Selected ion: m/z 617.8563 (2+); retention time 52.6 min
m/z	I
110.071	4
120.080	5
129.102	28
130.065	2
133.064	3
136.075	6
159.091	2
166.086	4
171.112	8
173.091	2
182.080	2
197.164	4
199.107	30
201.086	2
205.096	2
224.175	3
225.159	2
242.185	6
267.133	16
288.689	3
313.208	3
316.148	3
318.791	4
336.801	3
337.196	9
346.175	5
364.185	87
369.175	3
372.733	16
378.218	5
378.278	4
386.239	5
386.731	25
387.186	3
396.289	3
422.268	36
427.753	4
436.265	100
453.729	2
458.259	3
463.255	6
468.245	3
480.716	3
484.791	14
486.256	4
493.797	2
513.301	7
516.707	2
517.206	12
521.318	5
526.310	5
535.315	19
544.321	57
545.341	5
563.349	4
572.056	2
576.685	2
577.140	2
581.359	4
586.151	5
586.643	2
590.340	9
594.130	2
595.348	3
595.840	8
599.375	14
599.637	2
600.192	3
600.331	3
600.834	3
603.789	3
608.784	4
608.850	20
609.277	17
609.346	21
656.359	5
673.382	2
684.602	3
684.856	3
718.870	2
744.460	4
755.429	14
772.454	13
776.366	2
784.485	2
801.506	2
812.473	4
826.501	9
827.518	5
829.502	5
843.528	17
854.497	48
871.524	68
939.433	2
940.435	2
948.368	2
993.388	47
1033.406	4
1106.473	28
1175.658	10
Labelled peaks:
y1	166.086
y2	267.133
y3	364.185
y4	463.255
b2	313.208
b5	673.382
b5²⁺	337.196
b6	772.454
b6²⁺	386.731
b7	871.524
b7²⁺	436.265
b8²⁺	484.791
b9²⁺	535.315
y3-H2O	346.175
b5-NH3	656.359
b6-NH3	755.429
b6-NH3²⁺	378.218
b7-NH3	854.497
b7-NH3²⁺	427.753
b9-H2O²⁺	526.310
a6	744.460
a7	843.528
parent-H2O²⁺	608.850
parent-NH3²⁺	609.346
int(PT-CO)	171.112
int(PT)	199.107
Imm-F	120.080
Proposed sequence: RRFVNVVPTF
Probability correct: 0.99
Alternatives: nothing close
Modified residues: none
Formula: C58H91N17O13
Calculated mass: 1233.6982 Da
Precursor mass error: -0.1 ppm
Bonds covered: 6 of 9
Protein match: Ubiquitin-like FUBI-ribosomal protein eS30 fusion protein (FAU, P62861)
Protein positions: 114-123
Measured neutral mass: 1233.698 Da
Residues the ladder does not order: F3-N5

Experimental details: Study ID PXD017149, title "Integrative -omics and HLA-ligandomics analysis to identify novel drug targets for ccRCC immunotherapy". Source species: Homo sapiens. Sample conditions: material: tumor tissue; clinical group: clear cell renal cell carcinoma; extract: HLA class I peptides (W6/32 immunoprecipitation). Data were acquired on peptides that had not been treated with a protease. MS instrument: LTQ Orbitrap | fragmentation: HCD.